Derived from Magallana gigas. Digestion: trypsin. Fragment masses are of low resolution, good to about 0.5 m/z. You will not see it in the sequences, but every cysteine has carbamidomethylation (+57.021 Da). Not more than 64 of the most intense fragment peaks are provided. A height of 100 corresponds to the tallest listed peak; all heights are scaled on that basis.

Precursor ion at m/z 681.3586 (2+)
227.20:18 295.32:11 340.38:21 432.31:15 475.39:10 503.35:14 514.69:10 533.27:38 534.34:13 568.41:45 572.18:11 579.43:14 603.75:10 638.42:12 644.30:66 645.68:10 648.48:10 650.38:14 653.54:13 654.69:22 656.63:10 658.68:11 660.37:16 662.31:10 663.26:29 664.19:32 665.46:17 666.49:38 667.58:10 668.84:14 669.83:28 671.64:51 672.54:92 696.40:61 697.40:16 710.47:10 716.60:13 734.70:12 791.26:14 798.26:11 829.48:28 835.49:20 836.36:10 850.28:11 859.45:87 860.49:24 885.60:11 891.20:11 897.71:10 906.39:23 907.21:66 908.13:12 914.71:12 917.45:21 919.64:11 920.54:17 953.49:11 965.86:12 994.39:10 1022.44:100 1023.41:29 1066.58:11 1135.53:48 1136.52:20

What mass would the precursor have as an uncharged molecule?
Neutral mass = 2 × (m/z − 1.00728) = 1360.703 Da.

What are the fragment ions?
432.31: y3 +EQR; 533.27: y4 +T; 696.40: y5 +Y; 859.45: y6 +Y; 1022.44: y7 +Y; 1135.53: y8 +I; 568.41: y8^2; 227.20: b2 +LL; 340.38: b3 +I; 503.35: b4 +Y; 666.49: b5 +Y; 829.48: b6 +Y; 648.48: b5-18; 475.39: a4; 638.42: a5; 672.54: p-18^2; 534.34: y4 iso1; 667.58: b5 iso1; 697.40: y5 iso1; 860.49: y6 iso1; 1023.41: y7 iso1; 1136.52: y8 iso1

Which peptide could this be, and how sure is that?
{"LLIYYYTEQR": "99%"}

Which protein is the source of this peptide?
XK-related protein (CGI_10026220, K1QE53), residues 188 to 197 (other genes whose proteins hold it: 1).

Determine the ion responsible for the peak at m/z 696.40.
Identity of m/z 696.40: y5 - the last 5 residues (YTEQR), charge 1+.